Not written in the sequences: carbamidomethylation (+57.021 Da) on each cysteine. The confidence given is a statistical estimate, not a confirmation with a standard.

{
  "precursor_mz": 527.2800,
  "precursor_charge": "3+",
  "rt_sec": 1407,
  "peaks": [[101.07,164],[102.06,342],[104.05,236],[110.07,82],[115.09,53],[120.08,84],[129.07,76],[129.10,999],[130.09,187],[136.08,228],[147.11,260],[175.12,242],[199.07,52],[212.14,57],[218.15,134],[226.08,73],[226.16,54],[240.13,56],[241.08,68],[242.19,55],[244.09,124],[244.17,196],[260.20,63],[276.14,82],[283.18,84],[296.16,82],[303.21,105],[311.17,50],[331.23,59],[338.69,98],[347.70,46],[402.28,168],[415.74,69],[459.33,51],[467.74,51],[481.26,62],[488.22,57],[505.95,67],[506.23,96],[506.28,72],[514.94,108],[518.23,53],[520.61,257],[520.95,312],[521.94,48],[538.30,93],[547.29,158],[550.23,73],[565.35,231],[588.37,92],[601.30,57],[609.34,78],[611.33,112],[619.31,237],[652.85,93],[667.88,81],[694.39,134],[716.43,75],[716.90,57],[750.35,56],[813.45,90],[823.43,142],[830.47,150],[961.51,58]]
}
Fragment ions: y1-H2O at 129.10; immonium E at 102.06; y1 at 147.11; b5 at 619.31; immonium M at 104.05; y1-NH3 at 130.09; immonium Q at 101.07; y7 at 830.47; y2 at 218.15; b4 at 506.23; y11^2 at 652.85; y5 at 588.37; y7-NH3 at 813.45; b2 at 276.14; y6 at 716.43; prec-CH4SO^3 isotope at 506.28; y7^2 at 415.74; prec-CH4SO^3 at 505.95; y8^2 at 481.26; y3 at 331.23; y8 at 961.51; b4-H2O at 488.22; b2-CH4SO at 212.14; b5-H2O at 601.30; y12^2 at 716.90; b6 at 750.35; y4 at 459.33
Rank 1: M[+15.9949]KETIMNQEKLAK
Confidence: confident
Alternative assignments: none found
Precursor mass error: +4.6 ppm; Explained intensity: 49%; From protein: Transcription factor BTF3 (BTF3, P20290); Neutral mass: 1578.818 Da; Residues the ladder does not order: E3-T4

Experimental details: This sample is of Homo sapiens origin. The study develops serial RNA interactome capture (serIC), repeated oligo-dT purification of UV-crosslinked poly(A) RNA-protein complexes, and applies it to nuclei of proliferating K562 cells to define the nuclear RNA-binding proteome. UV-crosslinked samples are compared with non-crosslinked controls across several replicate experiments. Whole proteomes of nuclear and cytoplasmic fractions are also measured for protein abundance. Experimental condition: strain: K562; material: cytoplasmic fraction; extract: total protein; method: nanoLC-MS/MS Q Exactive Plus, data-dependent. Spectra were acquired by HCD fragmentation.